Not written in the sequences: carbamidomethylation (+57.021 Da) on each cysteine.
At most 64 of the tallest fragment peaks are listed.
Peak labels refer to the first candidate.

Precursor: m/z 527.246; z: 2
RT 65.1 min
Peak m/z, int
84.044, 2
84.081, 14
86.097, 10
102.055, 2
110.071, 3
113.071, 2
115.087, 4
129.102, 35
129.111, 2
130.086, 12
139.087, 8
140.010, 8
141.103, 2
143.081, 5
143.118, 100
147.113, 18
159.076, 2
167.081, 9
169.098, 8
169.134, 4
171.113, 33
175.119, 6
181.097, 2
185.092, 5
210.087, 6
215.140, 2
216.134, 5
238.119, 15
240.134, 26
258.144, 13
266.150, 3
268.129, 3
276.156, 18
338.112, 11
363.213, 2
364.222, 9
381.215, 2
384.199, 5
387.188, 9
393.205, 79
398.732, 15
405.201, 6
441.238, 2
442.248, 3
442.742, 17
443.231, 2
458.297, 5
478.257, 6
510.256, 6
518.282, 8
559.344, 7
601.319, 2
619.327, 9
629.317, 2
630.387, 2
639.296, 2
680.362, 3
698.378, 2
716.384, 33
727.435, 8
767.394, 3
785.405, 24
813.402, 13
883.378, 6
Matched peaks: 147.113 is y1 +K; 276.156 is y2 +E; 405.201 is y3 +E; 518.282 is y4 +L; 619.327 is y5 +T; 716.384 is y6 +P; 883.378 is y7 +S(ph); 171.113 is b2 +AV; 338.112 is b3 +S(ph); 129.102 is y1-H2O; 130.086 is y1-NH3; 258.144 is y2-H2O; 387.188 is y3-H2O; 601.319 is y5-H2O; 698.378 is y6-H2O; 785.405 is y7-H3PO4; 393.205 is y7-H3PO4 2+; 442.742 is y8-H3PO4 2+; 240.134 is b3-H3PO4; 680.362 is b7-H3PO4; 143.118 is a2; 478.257 is precursor-H3PO4 2+; 215.140 is internal-TL; 441.238 is internal-PTLE; 84.044 is immonium E-H2O; 84.081 is immonium K-NH3; 86.097 is immonium L/I; 102.055 is immonium E
Best candidate: AVS(ph)PTLEEK (0.99)
Modified residues: phosphorylation on S3
Elemental formula: C42H73N10O19P
Bonds covered: 7 of 8
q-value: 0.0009
Protein match: GSKIP domain-containing protein (C06A12.3, Q9XU41)
Location: 80-88
Precursor neutral mass: 1052.477 Da

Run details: Source species: Caenorhabditis elegans. The digest was prepared with trypsin. Which instrument and fragmentation? Q Exactive HF and HCD.